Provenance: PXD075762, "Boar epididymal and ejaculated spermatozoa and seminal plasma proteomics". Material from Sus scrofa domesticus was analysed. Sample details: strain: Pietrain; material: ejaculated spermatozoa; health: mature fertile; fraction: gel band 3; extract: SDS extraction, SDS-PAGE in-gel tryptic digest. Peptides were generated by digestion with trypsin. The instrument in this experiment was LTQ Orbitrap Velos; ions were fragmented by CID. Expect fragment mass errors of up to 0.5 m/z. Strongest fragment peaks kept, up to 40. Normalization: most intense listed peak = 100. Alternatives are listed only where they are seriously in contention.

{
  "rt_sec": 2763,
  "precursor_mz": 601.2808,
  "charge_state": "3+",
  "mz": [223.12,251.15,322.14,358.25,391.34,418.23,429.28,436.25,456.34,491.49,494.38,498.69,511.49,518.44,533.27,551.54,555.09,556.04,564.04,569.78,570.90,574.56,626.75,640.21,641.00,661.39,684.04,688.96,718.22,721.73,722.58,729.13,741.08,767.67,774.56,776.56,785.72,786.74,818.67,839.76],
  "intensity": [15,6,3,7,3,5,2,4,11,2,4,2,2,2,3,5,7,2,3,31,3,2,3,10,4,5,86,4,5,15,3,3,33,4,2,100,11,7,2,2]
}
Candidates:
1. SYANPC[Carbamidomethyl]IFC[Carbamidomethyl]SEKLGR, 0.35
2. MMDGSTPTITPHPNFR, 0.20
3. SYANPC[Carbamidomethyl]IFC[Carbamidomethyl]SEKGLR, 0.05
Another sequence also explains some of the peaks.
Neutral mass: 1800.821 Da
Identified fragments (best match):
776.56  y13^2
684.04  y11^2
741.08  y12^2
223.12  a2
456.34  y4-NH3 or y11^3
785.72  b13^2
251.15  b2
436.25  b4
322.14  b3
533.27  b5